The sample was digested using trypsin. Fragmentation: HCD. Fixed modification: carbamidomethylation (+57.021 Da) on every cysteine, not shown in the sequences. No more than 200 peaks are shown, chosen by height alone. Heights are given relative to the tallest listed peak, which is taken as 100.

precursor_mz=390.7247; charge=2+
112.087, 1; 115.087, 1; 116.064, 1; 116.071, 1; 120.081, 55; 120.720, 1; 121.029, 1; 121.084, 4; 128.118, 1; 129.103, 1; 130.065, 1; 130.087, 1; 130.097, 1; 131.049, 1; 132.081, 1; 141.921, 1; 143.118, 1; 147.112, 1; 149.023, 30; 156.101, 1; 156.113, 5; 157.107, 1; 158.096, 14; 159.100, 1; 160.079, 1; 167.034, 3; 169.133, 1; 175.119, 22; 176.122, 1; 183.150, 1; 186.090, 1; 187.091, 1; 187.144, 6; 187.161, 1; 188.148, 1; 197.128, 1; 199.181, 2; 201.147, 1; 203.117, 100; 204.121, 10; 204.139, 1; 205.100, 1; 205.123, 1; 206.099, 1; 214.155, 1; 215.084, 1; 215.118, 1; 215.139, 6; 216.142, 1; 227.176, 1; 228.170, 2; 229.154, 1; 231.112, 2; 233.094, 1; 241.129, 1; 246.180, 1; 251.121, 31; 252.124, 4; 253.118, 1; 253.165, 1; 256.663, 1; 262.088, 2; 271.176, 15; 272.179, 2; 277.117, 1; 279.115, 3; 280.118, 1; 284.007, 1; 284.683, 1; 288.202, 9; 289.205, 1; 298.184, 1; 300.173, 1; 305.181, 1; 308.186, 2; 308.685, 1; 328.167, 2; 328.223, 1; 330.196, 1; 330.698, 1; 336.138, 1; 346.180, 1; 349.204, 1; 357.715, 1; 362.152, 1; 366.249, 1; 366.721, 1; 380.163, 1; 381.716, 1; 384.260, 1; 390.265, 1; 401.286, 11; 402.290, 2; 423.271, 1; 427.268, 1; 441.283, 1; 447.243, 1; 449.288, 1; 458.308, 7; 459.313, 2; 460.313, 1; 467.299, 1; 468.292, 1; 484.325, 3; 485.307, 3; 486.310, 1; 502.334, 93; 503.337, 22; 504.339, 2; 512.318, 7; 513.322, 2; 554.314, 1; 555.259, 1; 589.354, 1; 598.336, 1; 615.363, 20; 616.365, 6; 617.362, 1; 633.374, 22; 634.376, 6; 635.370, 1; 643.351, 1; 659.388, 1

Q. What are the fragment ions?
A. y4 (502.334), imm(F) (120.081), a2 (251.121), y5 (633.374), y1 (175.119), y4 M+1 (503.337), y5-H2O (615.363), y2-NH3 (271.176), y3 (401.286), y2 (288.202), y5 M+1 (634.376), TI-CO internal (187.144), TI internal (215.139), y5-H2O M+1 (616.365), a2 M+1 (252.124), imm(F) M+1 (121.084), b2 (279.115), y4-NH3 (485.307), y4-H2O (484.325), y4 M+2 (504.339), MTI-H2O internal (328.167), IL-CO internal (199.181), y2-NH3 M+1 (272.179), y3 M+1 (402.290), y5-H2O²⁺ (308.186), MT internal (233.094), TIL internal (328.223), IL internal (227.176), y3-NH3 (384.260), TI-H2O internal (197.128), b3-H2O (362.152), y1 M+1 (176.122), y2 M+1 (289.205), y4-NH3 M+1 (486.310), b3 (380.163), MT-H2O internal (215.084), precursor-H2O²⁺ (381.716), MTI internal (346.180), TI-CO internal M+1 (188.148), y1-H2O (157.107), TI internal M+1 (216.142), b2 M+1 (280.118), y5-H2O²⁺ M+1 (308.685), imm(R-NH3) (112.087), MT-CO internal (205.100)

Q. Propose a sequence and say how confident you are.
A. FMTILR
Posterior probability: 99%

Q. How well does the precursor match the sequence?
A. Theoretical m/z = 390.7255, thus error = -2.0 ppm.

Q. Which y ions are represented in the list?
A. y1, y2, y3, y4 and y5.

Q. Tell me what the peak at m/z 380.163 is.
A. Peak m/z 380.163 -> b3: the first 3 residues (FMT), charge 1+.

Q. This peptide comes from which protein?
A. 2-oxoglutarate dehydrogenase-like, mitochondrial (OGDHL, Q9ULD0), residues 959 to 964.